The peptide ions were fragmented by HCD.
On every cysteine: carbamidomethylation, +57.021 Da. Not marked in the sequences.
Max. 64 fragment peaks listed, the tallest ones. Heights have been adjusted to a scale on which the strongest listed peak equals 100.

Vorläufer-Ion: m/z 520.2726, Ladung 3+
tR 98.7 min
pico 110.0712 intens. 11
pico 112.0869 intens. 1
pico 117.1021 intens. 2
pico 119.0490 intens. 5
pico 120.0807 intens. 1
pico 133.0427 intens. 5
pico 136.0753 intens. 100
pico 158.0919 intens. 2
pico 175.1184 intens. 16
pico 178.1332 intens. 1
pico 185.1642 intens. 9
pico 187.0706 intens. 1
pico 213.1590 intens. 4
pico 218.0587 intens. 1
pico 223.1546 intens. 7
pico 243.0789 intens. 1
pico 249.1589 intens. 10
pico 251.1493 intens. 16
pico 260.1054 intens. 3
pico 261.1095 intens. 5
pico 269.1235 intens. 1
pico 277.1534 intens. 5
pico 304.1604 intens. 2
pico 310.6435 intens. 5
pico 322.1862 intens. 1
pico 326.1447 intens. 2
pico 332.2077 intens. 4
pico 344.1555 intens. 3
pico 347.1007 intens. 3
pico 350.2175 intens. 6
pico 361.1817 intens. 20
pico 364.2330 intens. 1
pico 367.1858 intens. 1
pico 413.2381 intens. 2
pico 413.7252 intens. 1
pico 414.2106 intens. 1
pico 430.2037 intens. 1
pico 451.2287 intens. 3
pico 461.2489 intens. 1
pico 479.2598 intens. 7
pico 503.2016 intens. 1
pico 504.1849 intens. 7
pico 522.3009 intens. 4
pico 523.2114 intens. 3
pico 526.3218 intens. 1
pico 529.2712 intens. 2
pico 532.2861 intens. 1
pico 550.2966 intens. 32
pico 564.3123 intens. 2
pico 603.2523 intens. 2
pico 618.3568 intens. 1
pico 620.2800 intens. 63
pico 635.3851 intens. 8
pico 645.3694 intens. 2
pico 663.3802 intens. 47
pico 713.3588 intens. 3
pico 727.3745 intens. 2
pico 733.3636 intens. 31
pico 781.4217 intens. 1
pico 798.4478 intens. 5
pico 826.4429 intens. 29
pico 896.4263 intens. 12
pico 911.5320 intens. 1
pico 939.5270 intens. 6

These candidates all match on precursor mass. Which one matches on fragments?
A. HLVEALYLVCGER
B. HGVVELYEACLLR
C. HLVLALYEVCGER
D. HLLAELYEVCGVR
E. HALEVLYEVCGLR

Answer A: HLVEALYLVCGER.

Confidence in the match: confident, 99%
Matched peaks: H immonium at 110.0712, R-NH3 immonium at 112.0869, C(cam) immonium at 133.0427, Y immonium at 136.0753, y1-NH3 at 158.0919, y1 at 175.1184, int LV-CO at 185.1642, int GE at 187.0706, int LV at 213.1590, int CG at 218.0587, a2 at 223.1546, int LY-CO at 249.1589, b2 at 251.1493, int VC at 260.1054, y4^2+ at 261.1095, int LY at 277.1534, y2 at 304.1604, y5^2+ at 310.6435, b3-H2O at 332.2077, y3-NH3 at 344.1555, int CGE at 347.1007, b3 at 350.2175, y3 at 361.1817, y6^2+ at 367.1858, int LVEA at 413.2381, b7^2+ at 413.7252, b4-H2O at 461.2489, b4 at 479.2598, y4-H2O at 503.2016, y4-NH3 at 504.1849, a5 at 522.3009, b5-H2O at 532.2861, b5 at 550.2966, y5-NH3 at 603.2523, y5 at 620.2800, a6 at 635.3851, b6-H2O at 645.3694, b6 at 663.3802, y6 at 733.3636, a7 at 798.4478, b7 at 826.4429, y7 at 896.4263, a8 at 911.5320, b8 at 939.5270